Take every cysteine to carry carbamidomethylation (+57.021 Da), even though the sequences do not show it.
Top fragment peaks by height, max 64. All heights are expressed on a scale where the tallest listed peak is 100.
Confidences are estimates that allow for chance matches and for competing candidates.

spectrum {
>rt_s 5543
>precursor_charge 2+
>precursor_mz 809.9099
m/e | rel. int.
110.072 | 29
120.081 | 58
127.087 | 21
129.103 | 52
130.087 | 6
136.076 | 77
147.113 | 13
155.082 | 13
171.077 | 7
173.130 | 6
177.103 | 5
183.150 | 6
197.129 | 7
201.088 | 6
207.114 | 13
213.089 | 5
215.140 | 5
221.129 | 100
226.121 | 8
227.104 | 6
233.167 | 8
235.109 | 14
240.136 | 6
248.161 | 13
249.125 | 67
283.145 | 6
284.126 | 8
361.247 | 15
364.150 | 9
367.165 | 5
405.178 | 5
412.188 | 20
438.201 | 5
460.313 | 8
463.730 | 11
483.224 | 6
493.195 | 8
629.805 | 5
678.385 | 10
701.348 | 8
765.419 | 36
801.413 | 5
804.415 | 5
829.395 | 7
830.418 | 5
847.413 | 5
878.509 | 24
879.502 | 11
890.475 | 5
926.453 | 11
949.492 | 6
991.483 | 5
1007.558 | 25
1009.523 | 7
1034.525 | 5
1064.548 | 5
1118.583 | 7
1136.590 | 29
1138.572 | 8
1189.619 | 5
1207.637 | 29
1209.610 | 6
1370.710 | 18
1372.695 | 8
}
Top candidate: TFYAEEISSMVLTK
Est. probability: 99%
Mods: none | Calculated monoisotopic mass: 1617.7960 Da | Error: +5.7 ppm | Matched intensity: 72% | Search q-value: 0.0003 | Observed mass: 1617.805 Da | Residues the ladder does not order: T1-F2, S9-M10
Peak labels: imm. F at 120.08, y(1)-H2O at 129.10, y(1)-NH3 at 130.09, imm. Y at 136.08, y(1) at 147.11, LT-H2O internal at 197.13, AE internal at 201.09, YA-CO internal at 207.11, LT internal at 215.14, a(2) at 221.13, YA internal at 235.11, y(2) at 248.16, b(2) at 249.13, y(3) at 361.25, YAE internal at 364.15, SSMV internal at 405.18, b(3) at 412.19, y(4) at 460.31, b(4) at 483.22, YAEE internal at 493.20, y(6) at 678.39, y(7) at 765.42, y(8) at 878.51, y(9) at 1007.56, y(10)-H2O at 1118.58, y(10) at 1136.59, y(11)-H2O at 1189.62, y(11) at 1207.64, y(12) at 1370.71

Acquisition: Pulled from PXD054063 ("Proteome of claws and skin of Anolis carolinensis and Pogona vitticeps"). The study covers Anolis carolinensis and Pogona vitticeps. Recorded for this sample: material: back skin. The peptides result from digestion with trypsin. Run on Orbitrap Exploris 480, fragmented with HCD.